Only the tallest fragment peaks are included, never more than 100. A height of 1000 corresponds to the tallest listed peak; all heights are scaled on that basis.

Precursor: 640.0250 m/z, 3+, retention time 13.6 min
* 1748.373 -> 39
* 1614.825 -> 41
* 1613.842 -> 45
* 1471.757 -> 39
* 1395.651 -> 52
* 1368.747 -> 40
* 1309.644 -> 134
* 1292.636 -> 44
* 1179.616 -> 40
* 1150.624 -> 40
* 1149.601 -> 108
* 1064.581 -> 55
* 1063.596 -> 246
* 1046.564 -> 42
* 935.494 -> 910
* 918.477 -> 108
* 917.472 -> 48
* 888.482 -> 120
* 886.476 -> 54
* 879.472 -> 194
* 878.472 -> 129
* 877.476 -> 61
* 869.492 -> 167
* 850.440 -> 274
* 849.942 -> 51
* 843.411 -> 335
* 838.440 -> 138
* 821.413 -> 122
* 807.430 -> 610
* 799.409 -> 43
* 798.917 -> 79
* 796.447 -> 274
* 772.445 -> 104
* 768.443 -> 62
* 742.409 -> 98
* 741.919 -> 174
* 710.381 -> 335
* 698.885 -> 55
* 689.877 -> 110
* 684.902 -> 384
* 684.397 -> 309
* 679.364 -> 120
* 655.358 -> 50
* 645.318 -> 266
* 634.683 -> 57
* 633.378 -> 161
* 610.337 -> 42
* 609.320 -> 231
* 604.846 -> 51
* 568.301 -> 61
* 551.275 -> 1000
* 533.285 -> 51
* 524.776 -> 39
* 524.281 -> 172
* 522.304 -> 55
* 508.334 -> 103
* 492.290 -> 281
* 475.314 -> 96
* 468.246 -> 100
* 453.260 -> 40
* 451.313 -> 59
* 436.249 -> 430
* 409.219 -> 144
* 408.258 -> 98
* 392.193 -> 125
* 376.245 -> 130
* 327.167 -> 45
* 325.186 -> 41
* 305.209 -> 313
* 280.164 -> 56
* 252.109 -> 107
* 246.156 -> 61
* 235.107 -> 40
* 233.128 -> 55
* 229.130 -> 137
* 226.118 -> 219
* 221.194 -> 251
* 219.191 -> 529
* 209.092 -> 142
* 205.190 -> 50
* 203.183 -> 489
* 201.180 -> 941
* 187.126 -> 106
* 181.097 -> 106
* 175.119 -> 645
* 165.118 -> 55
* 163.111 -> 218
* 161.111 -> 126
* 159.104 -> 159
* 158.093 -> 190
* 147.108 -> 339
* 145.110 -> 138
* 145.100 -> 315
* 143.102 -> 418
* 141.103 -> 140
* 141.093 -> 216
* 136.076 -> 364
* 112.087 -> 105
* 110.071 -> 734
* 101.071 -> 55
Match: [iTRAQ8plex]-MDK[iTRAQ8plex]PQTSIYAR [0.99]
Mods: an iTRAQ 8-plex tag on the N-terminus and an iTRAQ 8-plex tag on K3 | Elemental formula: C70[13C]14H140N22[15N]2O24S | Explained intensity: 39% | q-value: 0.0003 | Source protein: MHC class II alpha antigen (A8QVY9) | Protein's organism: Ctenopharyngodon idella | Measured neutral mass: 1917.053 Da | Residues the ladder does not order: T6-S7
Fragment annotation: y1 = 175.12, y2 = 246.16, y3 = 409.22, y4 = 522.30, y6 = 710.38, y7 = 838.44, y8 = 935.49, y8^2 = 468.25, y9^2 = 684.40, y10^2 = 741.92, b1 = 436.25, b2 = 551.28, b3^2 = 492.29, b5^2 = 604.85, b7^2 = 698.89, y1-17 = 158.09, y2-17 = 229.13, y3-17 = 392.19, y7-17 = 821.41, y8-18 = 917.47, y8-17 = 918.48, b4-17 = 1063.60, b7-18^2 = 689.88, a1 = 408.26, internal-PQT = 327.17, imm. Q = 101.07, imm. R-17 = 112.09, imm. Y = 136.08, cleaved tag = 305.21, y9^2+i = 684.90

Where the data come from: Proteolysis was carried out with trypsin. MS used: Q Exactive.